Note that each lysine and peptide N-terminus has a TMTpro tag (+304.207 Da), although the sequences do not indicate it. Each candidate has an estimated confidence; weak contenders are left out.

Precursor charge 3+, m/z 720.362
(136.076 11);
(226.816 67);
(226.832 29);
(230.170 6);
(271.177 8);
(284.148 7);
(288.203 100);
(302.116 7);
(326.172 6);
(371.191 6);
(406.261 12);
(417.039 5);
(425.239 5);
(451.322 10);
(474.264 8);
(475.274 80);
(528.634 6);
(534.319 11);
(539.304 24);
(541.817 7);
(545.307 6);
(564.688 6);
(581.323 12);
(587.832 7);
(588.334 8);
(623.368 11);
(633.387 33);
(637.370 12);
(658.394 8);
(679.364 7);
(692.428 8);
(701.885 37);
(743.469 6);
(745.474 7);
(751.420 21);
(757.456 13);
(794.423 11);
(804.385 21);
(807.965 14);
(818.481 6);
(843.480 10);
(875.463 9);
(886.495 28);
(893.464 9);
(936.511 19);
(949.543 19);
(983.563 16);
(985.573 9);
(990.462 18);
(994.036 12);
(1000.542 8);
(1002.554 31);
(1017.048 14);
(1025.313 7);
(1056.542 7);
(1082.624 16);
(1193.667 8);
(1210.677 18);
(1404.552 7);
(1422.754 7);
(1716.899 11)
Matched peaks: 288.203: y2, 474.264: y4, 804.385: y7, 990.462: y8, 581.323: b2, 893.464: b6, 1056.542: b7, 271.177: y2-17, 875.463: b6-18, 406.261: a1, 136.076: immonium Y
Interpretation: EFPAGSYLWSQDGEIR (0.90)
Modified residues: only the fixed ones
Theoretical neutral mass: 2158.0656 Da
Matched intensity: 23%
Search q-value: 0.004
Order not shown by the fragments: E1-F2, P3-S6, S10-D12, G13-E14, I15-R16

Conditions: The enzyme used for digestion was trypsin. Measured on Orbitrap Fusion Lumos.